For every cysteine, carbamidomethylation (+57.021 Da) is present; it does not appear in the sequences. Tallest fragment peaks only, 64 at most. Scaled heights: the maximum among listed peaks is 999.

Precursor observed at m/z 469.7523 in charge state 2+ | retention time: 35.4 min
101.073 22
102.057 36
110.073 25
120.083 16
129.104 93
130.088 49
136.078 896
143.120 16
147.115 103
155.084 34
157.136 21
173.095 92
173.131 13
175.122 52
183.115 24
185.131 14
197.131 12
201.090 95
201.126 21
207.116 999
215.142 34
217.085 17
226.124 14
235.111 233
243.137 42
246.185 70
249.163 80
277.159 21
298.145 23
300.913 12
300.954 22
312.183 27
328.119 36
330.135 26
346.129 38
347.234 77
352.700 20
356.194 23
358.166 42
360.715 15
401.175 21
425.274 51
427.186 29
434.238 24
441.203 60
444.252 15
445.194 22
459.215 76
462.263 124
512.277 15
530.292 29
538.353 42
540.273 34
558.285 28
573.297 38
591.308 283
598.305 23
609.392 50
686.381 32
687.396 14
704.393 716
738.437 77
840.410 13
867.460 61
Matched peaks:
102.06: imm. E
129.10: y1-H2O
130.09: y1-NH3
136.08: imm. Y
147.12: y1
173.13: TV-CO internal
183.12: TV-H2O internal
201.13: TV internal
207.12: a2
215.14: LE-CO internal
217.09: DT internal
235.11: b2
243.14: LE internal
246.19: y2
249.16: YL-CO internal
277.16: YL internal
328.12: EDT-H2O internal
346.13: EDT internal
347.23: y3
352.70: y6²⁺
358.17: LED internal
444.25: y4-H2O
459.22: LEDT internal
462.26: y4
573.30: y5-H2O
591.31: y5
686.38: y6-H2O
704.39: y6
867.46: y7
Best match: AYLEDTVK, very strong, 99%
Modifications: none
Elemental formula: C42H67N9O15
Mass error: +15.3 ppm
Backbone bonds with an ion: 7 of 7
Protein: DNA-directed RNA polymerase subunit beta (rpoB, A0A1D2JV75)
Precursor neutral mass: 937.490 Da
Stretches of unproven order: none

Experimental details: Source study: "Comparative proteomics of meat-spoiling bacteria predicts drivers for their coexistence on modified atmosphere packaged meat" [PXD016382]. The proteins underwent trypsin digestion. How were the spectra acquired? On Q Exactive HF-X, using HCD.